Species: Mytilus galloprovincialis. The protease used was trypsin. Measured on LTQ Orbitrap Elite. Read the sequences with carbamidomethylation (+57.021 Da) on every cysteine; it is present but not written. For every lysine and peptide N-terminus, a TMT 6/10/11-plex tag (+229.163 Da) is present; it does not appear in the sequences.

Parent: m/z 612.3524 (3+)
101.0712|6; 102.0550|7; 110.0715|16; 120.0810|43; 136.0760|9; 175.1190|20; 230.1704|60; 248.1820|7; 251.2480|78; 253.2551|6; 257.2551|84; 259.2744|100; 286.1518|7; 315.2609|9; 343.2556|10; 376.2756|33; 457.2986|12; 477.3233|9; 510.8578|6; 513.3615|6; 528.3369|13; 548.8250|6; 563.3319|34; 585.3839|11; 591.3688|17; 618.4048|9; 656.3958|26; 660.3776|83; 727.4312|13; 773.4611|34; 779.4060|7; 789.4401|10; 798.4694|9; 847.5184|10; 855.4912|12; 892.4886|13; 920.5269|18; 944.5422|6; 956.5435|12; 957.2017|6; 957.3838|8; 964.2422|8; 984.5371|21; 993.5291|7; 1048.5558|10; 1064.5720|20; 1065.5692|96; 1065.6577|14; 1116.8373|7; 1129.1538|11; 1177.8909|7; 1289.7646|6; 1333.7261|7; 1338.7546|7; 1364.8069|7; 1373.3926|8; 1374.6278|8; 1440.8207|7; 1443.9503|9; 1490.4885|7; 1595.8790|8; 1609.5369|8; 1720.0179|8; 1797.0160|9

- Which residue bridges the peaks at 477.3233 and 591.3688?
  Observed difference: 114.0455. Matching residue: asparagine (N). Residue mass: 114.0429.

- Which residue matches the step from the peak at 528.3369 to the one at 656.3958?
  The interval measures 128.0589 and matches glutamine (Q), residue mass 128.0586.

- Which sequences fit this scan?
  1) QVAQAAGEFLNTK: confident, 99%

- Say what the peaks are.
  101.07	imm Q
102.06	imm E
120.08	imm F
230.17	cleaved tag
376.28	y1
457.30	b2
477.32	y2
528.34	b3
591.37	y3
656.40	b4
727.43	b5
798.47	b6
855.49	b7
956.54	a8
984.54	b8